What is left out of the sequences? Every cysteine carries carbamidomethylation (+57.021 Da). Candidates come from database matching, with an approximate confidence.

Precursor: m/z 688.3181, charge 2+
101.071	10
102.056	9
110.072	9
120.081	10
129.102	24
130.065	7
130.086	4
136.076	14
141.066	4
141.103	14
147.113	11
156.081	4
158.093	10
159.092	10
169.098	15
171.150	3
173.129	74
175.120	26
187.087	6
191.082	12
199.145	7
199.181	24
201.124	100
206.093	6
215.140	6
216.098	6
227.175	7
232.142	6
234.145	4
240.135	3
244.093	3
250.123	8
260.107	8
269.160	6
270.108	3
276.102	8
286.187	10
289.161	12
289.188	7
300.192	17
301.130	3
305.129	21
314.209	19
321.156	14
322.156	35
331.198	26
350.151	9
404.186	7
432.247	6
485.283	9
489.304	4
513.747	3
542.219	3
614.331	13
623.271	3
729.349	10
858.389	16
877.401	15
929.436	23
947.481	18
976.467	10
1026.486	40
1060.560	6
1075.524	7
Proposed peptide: WYPAEDEAQPR(+14.02)
Match confidence: weak, 55%
Neutral mass: 1374.622 Da
Assignments: 286.187 [y2+]; 485.283 [y4+]; 614.331 [y5+]; 729.349 [y6+]; 858.389 [y7+]; 929.436 [y8+]; 1026.486 [y9+]; 513.747 [y9++]; 350.151 [b2+]; 269.160 [y2-NH3+]; 322.156 [a2+]; 101.071 [Q immonium]; 102.056 [E immonium]; 136.076 [Y immonium]; 159.092 [W immonium]

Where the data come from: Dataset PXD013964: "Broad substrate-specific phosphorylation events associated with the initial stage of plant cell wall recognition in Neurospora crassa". Sample origin: Neurospora crassa. Sample conditions: strain: FGSC 2489; genotype: wild type; medium: Vogel's salts, pre-grown on 2% sucrose; treatment: D-galacturonic acid + L-rhamnose; dose: 1 mM each; time: 2 minute. The proteins were cleaved with trypsin. The mass spectrometer was Q Exactive.